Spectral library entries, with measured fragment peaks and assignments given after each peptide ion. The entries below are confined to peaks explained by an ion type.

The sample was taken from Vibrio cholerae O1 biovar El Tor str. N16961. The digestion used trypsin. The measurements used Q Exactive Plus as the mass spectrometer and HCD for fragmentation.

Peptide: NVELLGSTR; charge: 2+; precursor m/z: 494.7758
[102.055,22] imm. E
[175.119,67] y1
[186.123,84] a2
[214.118,33] b2
[343.160,24] b3
[420.220,42] y4
[533.307,29] y5
[646.390,40] y6
[775.430,100] y7
Confidence: near certain

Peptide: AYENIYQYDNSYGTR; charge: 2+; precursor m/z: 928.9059
[101.071,9] imm. Q
[136.075,24] imm. Y
[175.118,14] y1
[200.139,4] int. NI-28
[207.112,35] a2
[226.082,4] int. EN-18
[228.133,8] int. NI
[235.107,29] b2
[244.092,13] int. EN
[292.128,4] int. YQ
[293.112,9] int. YE
[333.188,9] y3
[357.176,4] int. ENI
[364.147,6] b3
[407.156,7] int. YEN
[450.199,3] a4
[461.165,3] b4-17
[478.189,15] b4
[496.247,4] y4
[563.284,13] a5
[574.251,8] b5-17
[583.286,4] y5
[591.277,13] b5
[697.323,26] y6
[812.351,25] y7
[975.412,49] y8
[1086.448,8] y9-17
[1103.468,36] y9
[1249.510,7] y10-17
[1266.536,100] y10
[1379.600,11] y11
[1493.641,9] y12
Confidence: near certain

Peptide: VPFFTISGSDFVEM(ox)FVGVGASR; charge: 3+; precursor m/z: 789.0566
[102.054,4] imm. E
[120.080,73] imm. F
[169.132,4] a2
[175.118,9] y1
[197.127,3] b2
[201.120,3] int. IS
[229.116,10] int. VE
[245.126,4] int. PF
[259.072,9] int. EM(ox)-18
[262.148,5] y2
[277.082,10] int. EM(ox)
[376.150,4] int. VEM(ox)
[390.206,44] y4
[392.195,5] int. PFF
[489.273,14] y5
[546.295,100] y6
[592.313,5] b5
[606.328,5] int. PFFTI
[645.362,44] y7
[687.379,4] b6-18
[705.392,10] b6
[792.429,48] b7
[875.464,11] y9-64
[939.460,14] y9
[1004.509,18] y10-64
[1033.488,3] b10-18
[1051.497,40] b10
[1068.504,18] y10
[1198.570,31] b11
[1297.633,11] b12
[1426.682,5] b13
Confidence: near certain